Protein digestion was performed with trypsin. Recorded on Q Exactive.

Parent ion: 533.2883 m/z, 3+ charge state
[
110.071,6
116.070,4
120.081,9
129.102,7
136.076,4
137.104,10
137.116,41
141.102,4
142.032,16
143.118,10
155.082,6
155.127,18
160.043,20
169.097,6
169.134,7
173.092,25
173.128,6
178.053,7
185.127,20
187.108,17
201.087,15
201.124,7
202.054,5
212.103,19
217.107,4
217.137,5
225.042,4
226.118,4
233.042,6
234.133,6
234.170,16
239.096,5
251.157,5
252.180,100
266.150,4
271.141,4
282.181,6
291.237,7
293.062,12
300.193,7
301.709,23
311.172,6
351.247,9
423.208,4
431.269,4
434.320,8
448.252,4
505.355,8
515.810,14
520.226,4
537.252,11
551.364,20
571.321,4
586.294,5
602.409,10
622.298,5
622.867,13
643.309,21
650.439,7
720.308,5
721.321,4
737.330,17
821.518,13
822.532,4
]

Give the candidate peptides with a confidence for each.
1) AENK(+8)GNDPNVSLVPK(+8), probability 99%

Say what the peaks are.
155.127 y1; 252.180 y2; 351.247 y3; 551.364 y5; 650.439 y6; 431.269 y8^2; 201.087 b2; 622.298 b6; 737.330 b7; 137.116 y1-18; 234.170 y2-18; 720.308 b7-17; 173.092 a2; 282.181 int VSL-18; 300.193 int VSL; 311.172 int PNV; 423.208 int K(+8)GND